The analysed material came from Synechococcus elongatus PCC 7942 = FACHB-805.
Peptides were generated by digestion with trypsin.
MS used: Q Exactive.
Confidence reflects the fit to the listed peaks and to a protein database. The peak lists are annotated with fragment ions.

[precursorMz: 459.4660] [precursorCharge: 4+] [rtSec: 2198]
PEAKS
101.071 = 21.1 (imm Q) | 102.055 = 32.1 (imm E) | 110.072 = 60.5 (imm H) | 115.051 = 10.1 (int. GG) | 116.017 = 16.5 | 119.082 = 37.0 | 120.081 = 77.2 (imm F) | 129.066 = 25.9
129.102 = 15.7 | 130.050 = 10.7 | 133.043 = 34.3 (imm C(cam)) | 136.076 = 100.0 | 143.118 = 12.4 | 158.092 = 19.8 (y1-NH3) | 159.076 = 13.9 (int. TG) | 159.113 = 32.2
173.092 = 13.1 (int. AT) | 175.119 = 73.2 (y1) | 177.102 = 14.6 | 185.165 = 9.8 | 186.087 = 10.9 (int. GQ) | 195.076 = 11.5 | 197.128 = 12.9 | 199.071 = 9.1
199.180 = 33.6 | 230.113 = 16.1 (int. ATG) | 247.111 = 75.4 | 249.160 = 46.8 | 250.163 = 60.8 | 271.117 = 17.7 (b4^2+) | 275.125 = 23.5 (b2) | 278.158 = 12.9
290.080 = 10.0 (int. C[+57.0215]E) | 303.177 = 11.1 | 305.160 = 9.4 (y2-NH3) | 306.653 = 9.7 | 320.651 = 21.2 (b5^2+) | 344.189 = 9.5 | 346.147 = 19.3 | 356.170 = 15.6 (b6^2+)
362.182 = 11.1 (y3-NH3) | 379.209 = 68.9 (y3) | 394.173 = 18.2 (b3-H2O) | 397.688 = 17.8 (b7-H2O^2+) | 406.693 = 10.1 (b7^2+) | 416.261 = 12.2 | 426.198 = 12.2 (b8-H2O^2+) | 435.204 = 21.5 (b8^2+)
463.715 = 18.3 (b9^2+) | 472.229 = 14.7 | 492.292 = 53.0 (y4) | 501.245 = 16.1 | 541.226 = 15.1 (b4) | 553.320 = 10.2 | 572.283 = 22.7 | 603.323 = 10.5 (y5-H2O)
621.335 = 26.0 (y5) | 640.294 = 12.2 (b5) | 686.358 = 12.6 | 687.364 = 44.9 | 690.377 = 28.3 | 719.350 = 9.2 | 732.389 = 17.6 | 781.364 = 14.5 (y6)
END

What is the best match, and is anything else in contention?
1. HHHEVATGGQC[+57.0215]ELGFR (99%)

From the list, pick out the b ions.
b2, b4, b5, b6, b7, b8 and b9.